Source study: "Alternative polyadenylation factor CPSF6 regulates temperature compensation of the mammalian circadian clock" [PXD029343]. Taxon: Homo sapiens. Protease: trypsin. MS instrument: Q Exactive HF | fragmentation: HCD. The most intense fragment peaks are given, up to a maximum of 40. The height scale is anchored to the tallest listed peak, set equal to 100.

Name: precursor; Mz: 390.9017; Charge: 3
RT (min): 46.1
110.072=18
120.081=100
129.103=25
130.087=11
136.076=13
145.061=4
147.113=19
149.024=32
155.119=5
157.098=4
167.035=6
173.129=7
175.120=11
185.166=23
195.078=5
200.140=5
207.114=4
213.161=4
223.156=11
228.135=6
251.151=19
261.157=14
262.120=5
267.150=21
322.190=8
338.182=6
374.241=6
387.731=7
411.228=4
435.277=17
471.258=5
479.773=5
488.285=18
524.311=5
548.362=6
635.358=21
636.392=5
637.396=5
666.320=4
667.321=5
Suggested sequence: VLPSHLITYK
Assignment confidence: 0.99
Modified residues: none; Calculated mass: 1169.6808 Da; Matched intensity: 30%; Protein's organism: Homo sapiens; Order taken from the database: V1-L2, P3-S4, T8-Y9
Fragment ions: y_1 +K = 147.113, y_3 +TY = 411.228, y_4 +I = 524.311, y_5 +L = 637.396, y_6(2+) +H = 387.731, y_8(2+) +PS = 479.773, b_2 +VL = 213.161, y_1-18 = 129.103, y_1-17 = 130.087, y_8-17(2+) = 471.258, a_2 = 185.166, int SHL = 338.182, H immonium = 110.072, Y immonium = 136.076